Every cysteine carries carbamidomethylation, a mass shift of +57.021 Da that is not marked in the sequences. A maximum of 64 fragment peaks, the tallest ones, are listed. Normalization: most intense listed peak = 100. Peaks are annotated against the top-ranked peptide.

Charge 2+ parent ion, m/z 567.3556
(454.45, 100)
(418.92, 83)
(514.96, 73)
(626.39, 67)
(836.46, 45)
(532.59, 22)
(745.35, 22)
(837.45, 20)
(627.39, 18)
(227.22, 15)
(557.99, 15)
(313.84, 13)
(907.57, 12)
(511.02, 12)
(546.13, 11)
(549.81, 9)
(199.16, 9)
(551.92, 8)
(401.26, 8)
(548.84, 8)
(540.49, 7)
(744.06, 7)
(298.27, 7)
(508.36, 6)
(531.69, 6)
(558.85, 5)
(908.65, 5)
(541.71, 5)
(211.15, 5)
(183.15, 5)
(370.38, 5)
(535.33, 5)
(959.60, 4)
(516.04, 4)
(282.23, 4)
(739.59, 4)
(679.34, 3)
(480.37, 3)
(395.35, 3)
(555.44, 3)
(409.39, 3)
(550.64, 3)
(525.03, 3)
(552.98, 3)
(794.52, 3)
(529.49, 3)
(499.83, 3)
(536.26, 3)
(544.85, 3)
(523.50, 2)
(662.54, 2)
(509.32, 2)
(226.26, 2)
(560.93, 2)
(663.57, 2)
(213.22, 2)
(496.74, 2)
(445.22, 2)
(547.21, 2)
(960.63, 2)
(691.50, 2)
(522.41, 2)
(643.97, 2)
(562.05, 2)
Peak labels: a2 = 199.16; b2 = 227.22; b3 = 298.27; y5^2+ = 313.84; b4 = 395.35; y3 = 401.26; y7^2+ = 418.92; y8^2+ = 454.45; b5 = 508.36; b5 isotope = 509.32; y9^2+ = 511.02; y5 = 626.39; y5 isotope = 627.39; y7 = 836.46; y7 isotope = 837.45; y8 = 907.57; y8 isotope = 908.65; b9 = 959.60; b9 isotope = 960.63
Proposed sequence: LLAPIPKPER - confident
Modified residues: none
Elemental formula: C53H92N14O13
Calculated monoisotopic mass: 1132.6968 Da
Mass error: -0.2 ppm
Explained intensity: 60%
Backbone bonds with an ion: 7 of 9
Observed mass: 1132.697 Da
Order taken from the database: P6-K7, P8-E9

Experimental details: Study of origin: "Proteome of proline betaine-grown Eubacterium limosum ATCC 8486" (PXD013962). Sampled organism(s): Eubacterium limosum. Sample conditions: strain: ATCC 8486; material: cells; medium: defined medium with 50 mM proline betaine; treatment: growth substrate proline betaine. Digest: trypsin. The instrument in this experiment was Orbitrap Fusion. Fragment masses are of low resolution, good to about 0.5 m/z.